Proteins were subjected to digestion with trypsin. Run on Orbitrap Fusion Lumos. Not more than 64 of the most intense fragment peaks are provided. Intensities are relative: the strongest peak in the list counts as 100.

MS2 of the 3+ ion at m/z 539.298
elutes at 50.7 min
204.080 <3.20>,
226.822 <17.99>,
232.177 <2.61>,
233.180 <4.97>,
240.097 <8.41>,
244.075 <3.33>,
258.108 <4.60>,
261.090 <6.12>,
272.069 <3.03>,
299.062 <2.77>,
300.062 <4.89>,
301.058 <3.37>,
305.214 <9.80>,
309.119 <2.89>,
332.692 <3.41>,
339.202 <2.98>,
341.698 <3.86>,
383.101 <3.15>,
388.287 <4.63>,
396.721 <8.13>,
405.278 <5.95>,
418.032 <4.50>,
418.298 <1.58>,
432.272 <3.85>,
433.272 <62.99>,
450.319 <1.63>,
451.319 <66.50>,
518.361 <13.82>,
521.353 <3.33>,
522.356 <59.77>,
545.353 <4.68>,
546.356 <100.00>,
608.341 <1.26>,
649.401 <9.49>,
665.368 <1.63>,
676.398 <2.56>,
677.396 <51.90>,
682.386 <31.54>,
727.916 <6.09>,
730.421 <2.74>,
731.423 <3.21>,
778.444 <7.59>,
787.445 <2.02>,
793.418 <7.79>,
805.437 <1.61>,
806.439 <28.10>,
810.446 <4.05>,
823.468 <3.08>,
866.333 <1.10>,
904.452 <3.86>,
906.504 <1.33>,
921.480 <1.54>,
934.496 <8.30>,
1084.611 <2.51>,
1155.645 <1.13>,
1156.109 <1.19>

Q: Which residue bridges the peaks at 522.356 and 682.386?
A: The spacing of 160.030 matches cysteine (C) with carbamidomethylation, whose residue mass is 160.031.

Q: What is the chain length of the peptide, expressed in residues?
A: 8 residues.

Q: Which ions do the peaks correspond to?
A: 451.319 y1, 522.356 y2, 682.386 y3, 341.698 y3²⁺, 810.446 y4, 433.272 b1, 546.356 b2, 677.396 b3, 806.439 b4, 934.496 b5, 793.418 y4-NH3, 921.480 y5-H2O, 405.278 a1, 518.361 a2, 649.401 a3, 778.444 a4, 906.504 a5, 240.097 int EQ-H2O, 258.108 int EQ, 261.090 int ME, 305.214 whole tag

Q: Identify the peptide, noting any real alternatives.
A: [TMTpro]-QLMEQC[Carbamidomethyl]AK[TMTpro] (confident, 99%)
Probably co-isolated: [TMTpro]-RAPSIGGGQSLIR (3+), giving 730.421 y7, 787.445 y8, 1084.611 y11, 1155.645 y12